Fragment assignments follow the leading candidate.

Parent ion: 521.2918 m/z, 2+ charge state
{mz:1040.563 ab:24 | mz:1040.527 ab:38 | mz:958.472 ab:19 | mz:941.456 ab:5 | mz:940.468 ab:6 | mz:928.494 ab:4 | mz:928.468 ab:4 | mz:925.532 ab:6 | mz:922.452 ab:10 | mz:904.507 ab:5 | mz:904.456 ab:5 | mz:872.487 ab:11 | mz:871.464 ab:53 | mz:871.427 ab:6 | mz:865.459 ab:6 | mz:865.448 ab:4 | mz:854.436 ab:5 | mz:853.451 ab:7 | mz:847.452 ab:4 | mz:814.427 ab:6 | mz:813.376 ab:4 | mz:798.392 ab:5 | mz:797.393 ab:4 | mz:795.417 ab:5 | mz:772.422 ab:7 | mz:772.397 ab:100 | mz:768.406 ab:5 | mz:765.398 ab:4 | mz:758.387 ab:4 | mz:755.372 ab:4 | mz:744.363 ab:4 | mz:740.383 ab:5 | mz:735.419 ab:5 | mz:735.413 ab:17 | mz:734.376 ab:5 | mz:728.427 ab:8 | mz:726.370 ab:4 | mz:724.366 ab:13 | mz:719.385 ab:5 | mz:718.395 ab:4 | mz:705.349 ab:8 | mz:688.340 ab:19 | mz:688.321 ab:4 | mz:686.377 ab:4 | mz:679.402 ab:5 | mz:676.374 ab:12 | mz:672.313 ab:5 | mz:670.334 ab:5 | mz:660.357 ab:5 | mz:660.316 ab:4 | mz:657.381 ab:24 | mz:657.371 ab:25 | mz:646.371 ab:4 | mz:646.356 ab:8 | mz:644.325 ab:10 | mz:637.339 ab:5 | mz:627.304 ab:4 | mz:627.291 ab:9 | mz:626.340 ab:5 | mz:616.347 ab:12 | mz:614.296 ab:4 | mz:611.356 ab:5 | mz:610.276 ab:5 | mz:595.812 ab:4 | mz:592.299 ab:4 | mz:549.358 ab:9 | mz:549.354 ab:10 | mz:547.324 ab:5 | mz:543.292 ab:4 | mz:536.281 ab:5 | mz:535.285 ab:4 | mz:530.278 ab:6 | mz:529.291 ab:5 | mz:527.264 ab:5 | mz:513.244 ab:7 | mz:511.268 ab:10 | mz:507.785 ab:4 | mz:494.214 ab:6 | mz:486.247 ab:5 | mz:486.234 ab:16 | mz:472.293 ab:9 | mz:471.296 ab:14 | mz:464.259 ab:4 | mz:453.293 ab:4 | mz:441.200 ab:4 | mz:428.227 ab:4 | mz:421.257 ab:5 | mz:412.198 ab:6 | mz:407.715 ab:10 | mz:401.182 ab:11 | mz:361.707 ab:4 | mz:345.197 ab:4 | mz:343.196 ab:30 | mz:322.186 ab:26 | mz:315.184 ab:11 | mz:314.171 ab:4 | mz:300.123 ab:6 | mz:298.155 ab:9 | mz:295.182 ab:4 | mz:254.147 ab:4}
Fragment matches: 314.171 internal VVD, 343.196 y3, 401.182 internal VDW, 471.296 y4, 657.371 y5, 755.372 y6-NH3, 772.397 y6, 853.451 y7-H2O, 854.436 y7-NH3, 871.464 y7
Possible peptides:
  AVVDWKPNI - 0.99
Mods: none
Chemical formula: C49H76N12O13
Calculated monoisotopic mass: 1040.5655 Da
Mass error: +3.4 ppm
Neutral mass: 1040.569 Da

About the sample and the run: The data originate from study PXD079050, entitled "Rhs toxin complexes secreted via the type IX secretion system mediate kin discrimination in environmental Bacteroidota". The sample was sourced from Chryseobacterium nematophagum. Sample conditions: material: culture supernatant (secreted proteins); time: overnight culture; extract: TCA precipitation. Protease for the digest: trypsin. Instrument: timsTOF HT.